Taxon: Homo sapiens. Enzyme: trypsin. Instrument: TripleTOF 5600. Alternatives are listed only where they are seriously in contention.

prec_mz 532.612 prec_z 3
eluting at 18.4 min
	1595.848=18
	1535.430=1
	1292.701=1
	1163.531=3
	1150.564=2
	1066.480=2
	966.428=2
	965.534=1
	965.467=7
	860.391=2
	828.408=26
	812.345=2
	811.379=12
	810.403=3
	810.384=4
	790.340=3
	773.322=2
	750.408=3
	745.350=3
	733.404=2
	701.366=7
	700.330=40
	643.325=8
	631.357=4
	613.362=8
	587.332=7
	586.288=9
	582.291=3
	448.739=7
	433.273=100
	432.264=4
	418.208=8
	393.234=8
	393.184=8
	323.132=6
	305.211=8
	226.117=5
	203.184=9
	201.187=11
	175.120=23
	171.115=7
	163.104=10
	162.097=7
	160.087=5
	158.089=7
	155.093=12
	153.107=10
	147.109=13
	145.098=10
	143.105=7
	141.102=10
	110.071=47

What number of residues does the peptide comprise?
Peptide length = 12 residues.

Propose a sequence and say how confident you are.
(itraq8)-QPTHQGGPAQDR
Estimated confidence: 0.99

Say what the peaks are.
y1+ at 175.120, y3+ at 418.208, y5+ at 586.288, y6+ at 643.325, y7+ at 700.330, y8+ at 828.408, y9+ at 965.467, y11++ at 582.291, b1+ at 433.273, b5++ at 448.739, y8-H2O+ at 810.384, y8-NH3+ at 811.379, b3-H2O+ at 613.362, b4-H2O+ at 750.408, imm H at 110.071

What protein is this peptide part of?
Superkiller complex protein 2 (SKIC2, Q15477), residues 540 to 551.

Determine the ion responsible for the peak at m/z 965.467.
The signal at m/z 965.467 is annotated y9+: the last 9 residues (HQGGPAQDR), charge 1+.

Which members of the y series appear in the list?
y1, y3, y5, y6, y7, y8, y9 and y11.